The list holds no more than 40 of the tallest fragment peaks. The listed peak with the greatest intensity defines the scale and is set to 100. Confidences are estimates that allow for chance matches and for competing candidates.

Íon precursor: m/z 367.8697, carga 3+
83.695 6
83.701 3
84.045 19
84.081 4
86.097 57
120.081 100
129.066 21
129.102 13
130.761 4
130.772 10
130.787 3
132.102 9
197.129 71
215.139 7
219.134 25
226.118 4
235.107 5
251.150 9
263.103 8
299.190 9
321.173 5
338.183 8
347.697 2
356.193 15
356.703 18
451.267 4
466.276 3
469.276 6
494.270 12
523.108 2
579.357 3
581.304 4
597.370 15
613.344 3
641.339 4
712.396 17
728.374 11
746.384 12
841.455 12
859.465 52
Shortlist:
#1 EIFDKIHSL, probability 99%
Molecular formula: C51H80N12O15
Calculated mass: 1100.5866 Da
Precursor mass error: +0.6 ppm
Cleavages seen: 7 of 8
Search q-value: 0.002
Protein's organism: Homo sapiens
Precursor neutral mass: 1100.587 Da
Interpreted peaks:
- 132.102: y1
- 219.134: y2
- 356.193: y3
- 469.276: y4
- 597.370: y5
- 299.190: y5^2
- 712.396: y6
- 356.703: y6^2
- 859.465: y7
- 338.183: y3-H2O
- 451.267: y4-H2O
- 579.357: y5-H2O
- 347.697: y6-H2O^2
- 841.455: y7-H2O
- 215.139: a2
- 235.107: internal-FD-CO
- 251.150: internal-IH
- 263.103: internal-FD
- 466.276: internal-KIHS
- 494.270: internal-DKIH
- 84.045: Imm-E-H2O
- 84.081: Imm-K-NH3
- 86.097: Imm-L/I
- 120.081: Imm-F

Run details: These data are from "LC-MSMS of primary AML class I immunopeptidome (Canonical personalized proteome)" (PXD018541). The sample under study is from Homo sapiens. Conditions of this sample: material: leukemic blasts; clinical group: acute myeloid leukemia; extract: MHC class I peptides. Protease digestion: not performed. Instrument of acquisition: Q Exactive HF.